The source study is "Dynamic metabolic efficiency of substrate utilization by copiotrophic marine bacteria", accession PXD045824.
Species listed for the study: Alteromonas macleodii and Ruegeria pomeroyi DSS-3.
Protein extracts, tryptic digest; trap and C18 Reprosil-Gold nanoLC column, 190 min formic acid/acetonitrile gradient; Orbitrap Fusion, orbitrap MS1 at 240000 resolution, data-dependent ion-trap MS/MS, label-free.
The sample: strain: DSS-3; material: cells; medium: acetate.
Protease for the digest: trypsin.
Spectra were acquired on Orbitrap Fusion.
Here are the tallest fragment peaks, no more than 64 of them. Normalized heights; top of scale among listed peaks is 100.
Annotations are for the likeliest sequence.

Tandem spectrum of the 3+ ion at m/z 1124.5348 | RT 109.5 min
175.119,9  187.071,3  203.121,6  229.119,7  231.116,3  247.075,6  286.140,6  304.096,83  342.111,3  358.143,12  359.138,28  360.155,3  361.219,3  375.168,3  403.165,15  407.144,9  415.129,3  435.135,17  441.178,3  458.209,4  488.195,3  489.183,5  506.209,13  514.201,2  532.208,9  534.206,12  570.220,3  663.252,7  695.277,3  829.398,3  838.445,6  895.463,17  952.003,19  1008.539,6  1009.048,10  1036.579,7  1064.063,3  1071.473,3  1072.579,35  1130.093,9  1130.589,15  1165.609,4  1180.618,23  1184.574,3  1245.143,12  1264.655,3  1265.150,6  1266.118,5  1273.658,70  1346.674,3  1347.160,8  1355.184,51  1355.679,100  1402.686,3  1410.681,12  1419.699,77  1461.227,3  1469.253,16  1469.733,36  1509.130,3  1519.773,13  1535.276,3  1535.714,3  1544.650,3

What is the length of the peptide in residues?
Length: 29 residues.

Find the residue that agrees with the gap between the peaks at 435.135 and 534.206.
A residue mass of 99.068, that of valine (V), matches the observed gap of 99.071.

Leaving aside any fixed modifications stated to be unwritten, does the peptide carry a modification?
No, none.

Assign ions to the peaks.
m/z 175.12: y(1)
m/z 361.22: y(3)
m/z 1036.58: y(9)
m/z 1165.61: y(10)
m/z 1519.77: y(13)
m/z 838.45: y(14)^2
m/z 895.46: y(15)^2
m/z 952.00: y(16)^2
m/z 1008.54: y(17)^2
m/z 1072.58: y(18)^2
m/z 1130.09: y(19)^2
m/z 1180.62: y(20)^2
m/z 1245.14: y(21)^2
m/z 1273.66: y(22)^2
m/z 1355.18: y(23)^2
m/z 1419.70: y(24)^2
m/z 1469.25: y(25)^2
m/z 304.10: b(3)
m/z 435.14: b(4)
m/z 534.21: b(5)
m/z 663.25: b(6)
m/z 1064.06: y(18)-17^2
m/z 1264.66: y(22)-18^2
m/z 1265.15: y(22)-17^2
m/z 1346.67: y(23)-17^2
m/z 1410.68: y(24)-18^2
m/z 407.14: a(4)
m/z 506.21: a(5)
m/z 187.07: GE internal
m/z 203.12: MV-28 internal
m/z 229.12: VE internal
m/z 231.12: MV internal
m/z 247.08: DM internal
m/z 403.17: GDMV internal
m/z 1009.05: y(17)^2 isotope
m/z 1130.59: y(19)^2 isotope
m/z 1355.68: y(23)^2 isotope

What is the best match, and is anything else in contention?
1. MGDMVEYGETDQIINRPQEEYTQALVSVR | 99%

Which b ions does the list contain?
b3, b4, b5 and b6.

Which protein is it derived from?
Peptide/nickel/opine uptake family ABC transporter, ATP-binding protein (SPO2998, Q5LP52, Ruegeria pomeroyi), residues 236 to 264.